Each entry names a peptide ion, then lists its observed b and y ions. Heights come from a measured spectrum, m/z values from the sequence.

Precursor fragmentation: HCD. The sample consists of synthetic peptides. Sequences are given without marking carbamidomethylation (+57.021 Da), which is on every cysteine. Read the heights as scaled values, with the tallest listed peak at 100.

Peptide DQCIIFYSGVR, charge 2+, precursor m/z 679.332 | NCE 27
175.119 (3) = y1
244.093 (29) = b2
331.209 (5) = y3
404.123 (43) = b3
418.241 (14) = y4
517.208 (17) = b4
557.789 (5) = y9 2+
581.304 (24) = y5
630.292 (6) = b5
728.373 (71) = y6
777.360 (2) = b6
841.457 (100) = y7
954.541 (39) = y8
1114.571 (46) = y9

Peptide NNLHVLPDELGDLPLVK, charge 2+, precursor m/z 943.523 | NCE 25
147.113 (7) = y1
229.093 (13) = b2
246.181 (9) = y2
342.177 (15) = b3
456.318 (39) = y4
479.236 (55) = b4
569.402 (35) = y5
573.301 (3) = b10 2+
578.305 (100) = b5
659.325 (8) = b12 2+
684.429 (2) = y6
691.389 (87) = b6
715.867 (6) = b13 2+
741.451 (6) = y7
764.394 (4) = b14 2+
772.938 (29) = y14 2+
820.936 (4) = b15 2+
829.480 (11) = y15 2+
854.535 (3) = y8
870.470 (7) = b16 2+
886.501 (3) = y16 2+
903.468 (6) = b8
983.577 (8) = y9
1032.511 (5) = b9
1098.604 (2) = y10
1145.595 (4) = b10
1195.657 (97) = y11
1202.616 (2) = b11
1308.741 (77) = y12
1317.643 (22) = b12
1407.809 (31) = y13
1430.727 (25) = b13
1544.868 (13) = y14
1739.933 (3) = b16

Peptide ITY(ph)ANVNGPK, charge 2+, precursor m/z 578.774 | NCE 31
147.113 (34) = y1
215.139 (33) = b2
244.166 (21) = y2
301.187 (47) = y3
415.230 (11) = y4
458.169 (7) = b3
514.298 (8) = y5
522.232 (90) = y9 2+
628.341 (20) = y6
699.378 (53) = y7
942.408 (100) = y8
1043.456 (64) = y9